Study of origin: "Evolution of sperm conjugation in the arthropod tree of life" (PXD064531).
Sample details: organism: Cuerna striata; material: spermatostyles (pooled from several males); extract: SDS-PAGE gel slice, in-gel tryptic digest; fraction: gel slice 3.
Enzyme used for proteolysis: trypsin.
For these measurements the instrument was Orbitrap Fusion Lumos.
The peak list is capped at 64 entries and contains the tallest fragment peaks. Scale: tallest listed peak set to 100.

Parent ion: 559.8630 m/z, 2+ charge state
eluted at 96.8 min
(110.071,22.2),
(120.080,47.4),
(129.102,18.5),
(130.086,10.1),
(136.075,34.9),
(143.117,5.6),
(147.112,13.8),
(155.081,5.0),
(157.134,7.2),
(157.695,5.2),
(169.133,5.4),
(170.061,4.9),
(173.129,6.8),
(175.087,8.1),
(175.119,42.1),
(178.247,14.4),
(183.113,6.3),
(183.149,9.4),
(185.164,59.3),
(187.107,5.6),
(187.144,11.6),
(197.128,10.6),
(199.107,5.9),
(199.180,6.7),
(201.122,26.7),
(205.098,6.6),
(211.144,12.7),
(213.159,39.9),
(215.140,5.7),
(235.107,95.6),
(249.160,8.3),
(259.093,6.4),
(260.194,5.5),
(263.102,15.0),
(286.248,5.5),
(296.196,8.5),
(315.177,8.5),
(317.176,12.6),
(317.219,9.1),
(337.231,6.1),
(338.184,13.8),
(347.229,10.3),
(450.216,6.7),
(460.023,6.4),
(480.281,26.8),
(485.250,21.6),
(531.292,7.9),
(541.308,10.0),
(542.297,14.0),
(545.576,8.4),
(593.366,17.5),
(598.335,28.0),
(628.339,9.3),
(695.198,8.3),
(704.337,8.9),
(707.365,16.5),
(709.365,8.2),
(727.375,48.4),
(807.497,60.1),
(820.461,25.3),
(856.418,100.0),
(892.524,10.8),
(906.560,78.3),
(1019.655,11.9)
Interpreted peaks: 147.112 [y1], 260.194 [y2], 317.219 [y3], 480.281 [y4], 593.366 [y5], 807.497 [y7], 906.560 [y8], 1019.655 [y9], 213.159 [b2], 129.102 [y1-H2O], 130.086 [y1-NH3], 185.164 [a2], 136.075 [imm(Y)]
Leading candidate: VLVTLLYGLK (99%)
Precursor mass error: +0.3 ppm
Matched intensity: 32%
Backbone bonds with an ion: 8 of 9
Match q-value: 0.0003
Likely also present: DFEELFYR (2+), giving 175.119 [y1], 263.102 [b2], 338.184 [y2], 485.250 [y3], 598.335 [y4], 727.375 [y5], 856.418 [y6]